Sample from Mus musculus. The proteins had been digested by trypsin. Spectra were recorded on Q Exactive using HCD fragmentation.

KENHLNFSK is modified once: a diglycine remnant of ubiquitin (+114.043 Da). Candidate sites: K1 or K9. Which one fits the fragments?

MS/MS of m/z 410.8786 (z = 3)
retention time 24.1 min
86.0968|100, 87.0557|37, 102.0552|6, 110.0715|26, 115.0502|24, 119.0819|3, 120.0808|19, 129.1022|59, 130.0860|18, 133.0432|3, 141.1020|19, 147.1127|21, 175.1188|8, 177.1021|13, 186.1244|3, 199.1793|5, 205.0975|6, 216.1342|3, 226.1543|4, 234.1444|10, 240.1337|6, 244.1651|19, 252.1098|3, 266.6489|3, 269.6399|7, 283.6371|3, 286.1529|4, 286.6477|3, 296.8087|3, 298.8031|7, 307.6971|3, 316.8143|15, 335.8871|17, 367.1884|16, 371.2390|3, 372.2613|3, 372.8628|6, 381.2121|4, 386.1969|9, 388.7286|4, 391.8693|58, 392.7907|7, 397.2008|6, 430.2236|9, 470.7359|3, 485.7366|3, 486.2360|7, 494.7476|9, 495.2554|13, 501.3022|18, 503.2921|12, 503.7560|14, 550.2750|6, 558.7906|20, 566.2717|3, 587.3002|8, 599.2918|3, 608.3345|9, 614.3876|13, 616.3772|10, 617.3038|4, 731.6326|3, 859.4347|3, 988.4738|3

Agreement with y1 at 147.1127, y2 at 234.1444 and y5 at 608.3345 is found for K1 but not for K9. Localized to K1: K(+114.04)ENHLNFSK.

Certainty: confident
Explained peaks: y1 (147.1127); y2 (234.1444); y3 (381.2121); y4 (495.2554); y5 (608.3345); y7 (859.4347); y7^2 (430.2236); y8 (988.4738); y8^2 (494.7476); b3 (486.2360); y1-18 (129.1022); y1-17 (130.0860); y2-18 (216.1342); y8-18^2 (485.7366); imm(L/I) (86.0968); imm(N) (87.0557); imm(E) (102.0552); imm(H) (110.0715); imm(F) (120.0808)